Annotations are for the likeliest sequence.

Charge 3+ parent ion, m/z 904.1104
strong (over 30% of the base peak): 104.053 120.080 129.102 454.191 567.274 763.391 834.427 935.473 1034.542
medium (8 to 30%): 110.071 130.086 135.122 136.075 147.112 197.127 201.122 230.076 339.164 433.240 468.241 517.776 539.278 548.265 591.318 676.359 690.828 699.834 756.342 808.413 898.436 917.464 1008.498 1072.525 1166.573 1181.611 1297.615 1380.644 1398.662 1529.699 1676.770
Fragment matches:
* 104.05 = M immonium
* 120.08 = F immonium
* 129.10 = y1-H2O
* 130.09 = y1-NH3
* 147.11 = y1
* 197.13 = a2
* 201.12 = y2-NH3
* 230.08 = internal ND
* 339.16 = b3
* 433.24 = y4
* 454.19 = b4
* 468.24 = y9++
* 517.78 = y10++
* 539.28 = a5
* 548.27 = y5
* 567.27 = b5
* 676.36 = y6
* 690.83 = b12-H2O++
* 699.83 = b12++
* 756.34 = b13-H2O++
* 763.39 = y7
* 808.41 = b7
* 834.43 = y8
* 898.44 = parent-NH3+++
* 917.46 = y9-H2O
* 935.47 = y9
* 1008.50 = y18++
* 1034.54 = y10
* 1072.53 = y19++
* 1166.57 = b10
* 1181.61 = y11
* 1297.62 = b11
* 1380.64 = b12-H2O
* 1398.66 = b12
* 1529.70 = b13
* 1676.77 = b14
Rank 1: [-17.0265]-QINDIQLSRDMTMFVTASKDNTAK [0.99]
Formula: C114H188N32O40S2; Theoretical neutral mass: 2709.3102 Da; Matched intensity: 93%; Measured neutral mass: 2709.309 Da

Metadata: Source organism: Homo sapiens. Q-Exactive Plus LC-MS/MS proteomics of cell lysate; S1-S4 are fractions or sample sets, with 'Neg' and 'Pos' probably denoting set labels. The protein sample was treated with trypsin for digestion. The method of fragmentation was HCD.